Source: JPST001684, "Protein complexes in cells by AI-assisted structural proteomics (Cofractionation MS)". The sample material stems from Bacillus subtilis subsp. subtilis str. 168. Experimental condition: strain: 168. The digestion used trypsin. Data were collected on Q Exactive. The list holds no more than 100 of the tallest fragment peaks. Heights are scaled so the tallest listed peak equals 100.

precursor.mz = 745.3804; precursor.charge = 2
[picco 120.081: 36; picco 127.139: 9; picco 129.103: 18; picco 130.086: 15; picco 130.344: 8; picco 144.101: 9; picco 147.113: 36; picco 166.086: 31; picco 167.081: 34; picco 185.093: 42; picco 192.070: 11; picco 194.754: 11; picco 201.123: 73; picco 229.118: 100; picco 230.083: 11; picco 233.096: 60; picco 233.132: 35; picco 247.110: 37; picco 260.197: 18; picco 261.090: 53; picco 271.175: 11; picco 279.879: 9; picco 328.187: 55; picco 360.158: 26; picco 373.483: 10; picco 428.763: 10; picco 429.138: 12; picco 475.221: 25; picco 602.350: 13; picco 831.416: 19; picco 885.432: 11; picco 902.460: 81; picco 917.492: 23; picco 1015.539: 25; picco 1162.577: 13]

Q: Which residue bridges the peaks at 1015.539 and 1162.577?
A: It works out to 147.038, which fits methionine (M) with oxidation (residue mass 147.035).

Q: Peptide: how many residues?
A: Number of residues: 13.

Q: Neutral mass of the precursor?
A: The m/z less the proton mass (1.00728), all multiplied by 2, is 1488.746 Da.

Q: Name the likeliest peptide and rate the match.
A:
  DLVM[+15.9949]IANDVNEIK - 0.99

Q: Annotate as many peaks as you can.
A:
129.103 → y1-H2O
130.086 → y1-NH3
147.113 → y1
201.123 → a2
229.118 → b2
247.110 → int(VM[+15.9949])
260.197 → y2
328.187 → b3
475.221 → b4
602.350 → y5
831.416 → y7
885.432 → y8-NH3
902.460 → y8
1015.539 → y9
1162.577 → y10

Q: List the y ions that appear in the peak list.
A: y1, y2, y5, y7, y8, y9 and y10.